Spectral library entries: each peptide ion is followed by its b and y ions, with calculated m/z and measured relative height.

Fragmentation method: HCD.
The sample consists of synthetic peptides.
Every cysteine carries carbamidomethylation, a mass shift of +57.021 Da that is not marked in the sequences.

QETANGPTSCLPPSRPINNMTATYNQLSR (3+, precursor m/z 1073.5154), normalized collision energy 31
1030.521 / 1000 = y18 2+; 1338.155 / 214 = y24 2+; 175.119 / 168 = y1; 1053.532 / 156 = y9; 1309.644 / 149 = y23 2+; 359.156 / 142 = b3; 981.994 / 142 = y17 2+; 1481.219 / 138 = y27 2+;
258.108 / 135 = b2; 1210.594 / 120 = y21 2+; 889.952 / 84 = y15 2+; 1395.177 / 84 = y25 2+; 617.337 / 67 = y5; 430.193 / 62 = b4; 780.400 / 60 = y6; 881.448 / 55 = y7;
1167.078 / 48 = y20 2+; 1087.063 / 46 = y19 2+; 527.270 / 36 = y9 2+; 1261.118 / 32 = y22 2+; 1159.505 / 32 = b11; 952.485 / 31 = y8; 847.402 / 26 = b16 2+; 1353.610 / 25 = b13;
544.236 / 22 = b5; 262.151 / 17 = y2; 811.901 / 15 = y14 2+; 799.358 / 13 = b8; 1256.558 / 12 = b12; 1298.616 / 11 = y11; 1430.695 / 9 = y26 2+; 375.235 / 8 = y3;
592.790 / 8 = y10 2+

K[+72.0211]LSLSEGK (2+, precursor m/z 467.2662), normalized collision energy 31
620.325 / 1000 = y6; 733.409 / 345 = y7; 204.134 / 242 = y2; 420.209 / 206 = y4; 314.207 / 184 = b2; 401.239 / 154 = b3; 147.113 / 151 = y1; 533.293 / 109 = y5;
333.177 / 95 = y3; 514.324 / 15 = b4; 787.420 / 5 = b7; 730.398 / 5 = b6; 301.181 / 2 = b5 2+

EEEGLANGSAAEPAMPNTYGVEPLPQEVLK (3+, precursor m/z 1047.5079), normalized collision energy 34
713.419 / 1000 = y6; 923.556 / 944 = y8; 1208.688 / 438 = y11; 1052.599 / 347 = y9; 147.113 / 213 = y1; 260.197 / 159 = y2; 1683.895 / 118 = y15; 1371.752 / 118 = y12;
488.308 / 105 = y4; 357.213 / 85 = y6 2+; 259.092 / 83 = b2

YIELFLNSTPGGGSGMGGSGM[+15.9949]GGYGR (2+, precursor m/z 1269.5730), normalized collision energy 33
406.197 / 1000 = b3; 277.155 / 793 = b2; 1457.590 / 647 = y17; 519.281 / 412 = b4; 509.247 / 290 = y5; 666.350 / 255 = b5; 914.378 / 147 = y10; 232.140 / 144 = y2;
175.119 / 123 = y1; 1360.537 / 109 = y16; 452.225 / 90 = y4; 1102.440 / 83 = y12; 1759.712 / 81 = y20; 729.298 / 79 = y17 2+; 1645.669 / 77 = y19; 395.204 / 61 = y3;
1558.637 / 59 = y18; 713.304 / 58 = y7; 1303.515 / 56 = y15; 1246.494 / 50 = y14; 779.434 / 42 = b6; 1189.472 / 42 = y13

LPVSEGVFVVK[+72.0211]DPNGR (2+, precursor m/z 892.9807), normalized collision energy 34
443.236 / 1000 = y4; 1103.584 / 576 = y9; 1475.749 / 441 = y13; 1259.674 / 380 = y11; 211.144 / 321 = b2; 857.448 / 261 = y7; 956.516 / 225 = y8; 175.119 / 191 = y1;
758.379 / 156 = y6; 1574.817 / 117 = y14; 1388.717 / 111 = y12; 1202.653 / 109 = y10; 558.263 / 93 = y5; 310.213 / 91 = b3; 397.245 / 59 = b4; 583.309 / 50 = b6;
526.287 / 34 = b5; 682.377 / 34 = b7; 346.183 / 28 = y3; 928.514 / 26 = b9; 232.140 / 22 = y2

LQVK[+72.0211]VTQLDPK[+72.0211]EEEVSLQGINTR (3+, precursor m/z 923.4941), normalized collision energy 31
888.490 / 1000 = y8; 560.315 / 697 = y5; 688.374 / 675 = y6; 242.150 / 577 = b2; 390.210 / 496 = y3; 541.334 / 431 = b4; 640.403 / 406 = b5; 341.218 / 341 = b3;
175.119 / 330 = y1; 987.558 / 323 = y9; 801.458 / 315 = y7; 1097.620 / 250 = b9; 741.451 / 220 = b6; 1374.686 / 202 = y12; 1245.643 / 185 = y11; 1116.601 / 181 = y10;
982.593 / 178 = b8; 836.431 / 166 = y14 2+; 276.167 / 146 = y2; 503.294 / 133 = y4; 869.509 / 81 = b7; 1671.855 / 79 = y14; 984.512 / 71 = b16 2+; 891.462 / 36 = b14 2+;
1394.789 / 32 = b11; 787.905 / 24 = y13 2+; 893.945 / 23 = y15 2+; 1214.632 / 21 = y20 2+; 950.487 / 18 = y16 2+; 762.419 / 17 = b12 2+; 549.314 / 15 = b9 2+; 623.325 / 11 = y11 2+;
344.690 / 9 = y6 2+; 444.749 / 6 = y8 2+; 1781.917 / 5 = b14; 1041.054 / 5 = b17 2+; 1652.874 / 5 = b13; 435.258 / 4 = b7 2+; 1194.673 / 4 = b10; 1574.802 / 4 = y13;
1133.594 / 3 = b19 2+; 1786.882 / 2 = y15

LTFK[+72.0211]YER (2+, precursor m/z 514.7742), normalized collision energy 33
814.409 / 1000 = y5; 667.341 / 564 = y4; 915.457 / 548 = y6; 467.225 / 452 = y3; 175.119 / 173 = y1; 407.708 / 157 = y5 2+; 215.139 / 151 = b2; 304.162 / 71 = y2;
458.232 / 25 = y6 2+; 562.324 / 5 = b4

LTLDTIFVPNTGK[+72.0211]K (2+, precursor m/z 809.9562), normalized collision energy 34
716.394 / 1000 = y6; 215.139 / 363 = b2; 962.531 / 214 = y8; 815.462 / 167 = y7; 505.298 / 142 = y4; 404.250 / 130 = y3; 443.250 / 106 = b4; 544.298 / 80 = b5;
347.229 / 67 = y2; 619.341 / 63 = y5; 147.113 / 62 = y1; 1075.615 / 38 = y9; 328.223 / 36 = b3; 1291.689 / 22 = y11

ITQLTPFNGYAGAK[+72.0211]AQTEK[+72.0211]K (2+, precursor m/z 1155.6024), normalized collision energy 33
1753.875 / 1000 = y15; 343.198 / 795 = b3; 1104.589 / 789 = y9; 776.415 / 500 = y6; 1175.627 / 475 = y10; 347.229 / 444 = y2; 976.531 / 408 = y7; 1395.711 / 353 = y12;
215.139 / 334 = b2; 577.319 / 308 = y4; 1509.754 / 302 = y13; 1047.568 / 278 = y8; 557.329 / 253 = b5; 1135.578 / 226 = b10; 705.378 / 182 = y5

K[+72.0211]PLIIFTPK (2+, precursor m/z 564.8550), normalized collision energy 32
244.166 / 1000 = y2; 928.587 / 719 = y8; 411.260 / 624 = b3; 831.534 / 558 = y7; 147.113 / 460 = y1; 718.450 / 412 = y6; 464.797 / 369 = y8 2+; 605.366 / 364 = y5;
298.176 / 322 = b2; 524.344 / 266 = b4; 345.213 / 212 = y3; 492.282 / 168 = y4; 784.497 / 99 = b6; 637.428 / 94 = b5; 885.544 / 42 = b7; 416.271 / 22 = y7 2+

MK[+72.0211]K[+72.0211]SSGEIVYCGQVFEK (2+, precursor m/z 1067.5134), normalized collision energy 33
332.164 / 1000 = b2; 532.280 / 690 = b3; 423.224 / 425 = y3; 707.372 / 364 = y6; 522.292 / 237 = y4; 147.113 / 192 = y1; 892.408 / 125 = b7; 276.155 / 112 = y2;
1428.683 / 100 = y12; 619.312 / 98 = b4; 1005.492 / 92 = b8; 650.351 / 83 = y5

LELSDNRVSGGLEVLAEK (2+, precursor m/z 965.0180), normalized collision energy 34
147.113 / 1000 = y1; 347.193 / 784 = y3; 243.134 / 777 = b2; 460.277 / 661 = y4; 276.155 / 451 = y2; 1370.691 / 451 = b13; 1128.564 / 317 = b11; 559.345 / 284 = y5;
1469.759 / 251 = b14; 564.786 / 223 = b11 2+; 685.849 / 151 = b13 2+

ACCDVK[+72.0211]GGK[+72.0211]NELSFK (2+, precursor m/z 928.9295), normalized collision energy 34
1051.542 / 1000 = y9; 1251.658 / 515 = y10; 381.213 / 350 = y3; 147.113 / 295 = y1; 494.297 / 228 = y4; 994.520 / 211 = y8; 294.181 / 190 = y2; 1350.726 / 157 = y11;
737.383 / 156 = y6; 1465.753 / 118 = y12; 626.333 / 92 = y10 2+

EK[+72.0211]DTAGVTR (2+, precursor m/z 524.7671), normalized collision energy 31
719.368 / 1000 = y7; 503.294 / 490 = y5; 432.257 / 438 = y4; 604.341 / 360 = y6; 175.119 / 298 = y1; 375.235 / 251 = y3; 276.167 / 227 = y2; 330.166 / 101 = b2;
919.484 / 54 = y8; 445.193 / 32 = b3; 387.187 / 31 = b7 2+; 437.711 / 24 = b8 2+; 674.299 / 7 = b6; 617.278 / 2 = b5